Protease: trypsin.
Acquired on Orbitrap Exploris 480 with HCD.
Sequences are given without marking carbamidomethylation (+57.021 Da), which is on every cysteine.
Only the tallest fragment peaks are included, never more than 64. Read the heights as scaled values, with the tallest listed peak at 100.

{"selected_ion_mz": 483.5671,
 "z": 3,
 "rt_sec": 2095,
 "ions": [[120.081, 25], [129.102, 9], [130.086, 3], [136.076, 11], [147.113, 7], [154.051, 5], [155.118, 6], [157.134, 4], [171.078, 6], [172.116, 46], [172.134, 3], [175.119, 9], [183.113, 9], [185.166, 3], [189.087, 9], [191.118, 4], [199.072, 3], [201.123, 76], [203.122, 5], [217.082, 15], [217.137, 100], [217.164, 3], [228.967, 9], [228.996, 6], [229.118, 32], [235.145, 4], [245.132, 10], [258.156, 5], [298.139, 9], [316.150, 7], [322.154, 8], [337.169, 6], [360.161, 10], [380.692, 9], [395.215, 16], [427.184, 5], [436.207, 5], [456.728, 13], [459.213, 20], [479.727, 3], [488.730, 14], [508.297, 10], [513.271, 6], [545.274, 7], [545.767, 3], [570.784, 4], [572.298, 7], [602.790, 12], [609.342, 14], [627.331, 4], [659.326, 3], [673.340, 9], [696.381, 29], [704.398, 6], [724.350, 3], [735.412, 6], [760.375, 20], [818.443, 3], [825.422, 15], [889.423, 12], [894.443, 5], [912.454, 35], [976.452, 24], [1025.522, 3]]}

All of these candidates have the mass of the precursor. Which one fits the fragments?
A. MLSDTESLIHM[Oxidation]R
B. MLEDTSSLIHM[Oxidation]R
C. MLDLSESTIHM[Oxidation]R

Pick C, MLDLSESTIHM[Oxidation]R. Number of matched b and y ions: 7 for A, 7 for B and 15 for C.

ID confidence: almost certain, 99%
Labelled peaks: y(1) at 175.119, a(2) at 217.137, b(2) at 245.132, y(2)-CH4SO at 258.156, DLS-H2O internal at 298.139, DLS internal at 316.150, y(2) at 322.154, b(3) at 360.161, y(6)^2 at 380.692, y(3)-CH4SO at 395.215, y(7)-H2O^2 at 436.207, y(8)-CH4SO^2 at 456.728, y(3) at 459.213, y(8)-H2O^2 at 479.727, y(8)^2 at 488.730, y(4)-CH4SO at 508.297, y(9)-CH4SO^2 at 513.271, y(9)^2 at 545.274, y(10)-CH4SO^2 at 570.784, y(4) at 572.298, y(10)^2 at 602.790, y(5)-CH4SO at 609.342, y(11)-CH4SO^2 at 627.331, y(11)^2 at 659.326, y(5) at 673.340, y(6)-CH4SO at 696.381, y(6) at 760.375, y(7)-CH4SO at 825.422, y(7) at 889.423, y(8)-CH4SO at 912.454, y(8) at 976.452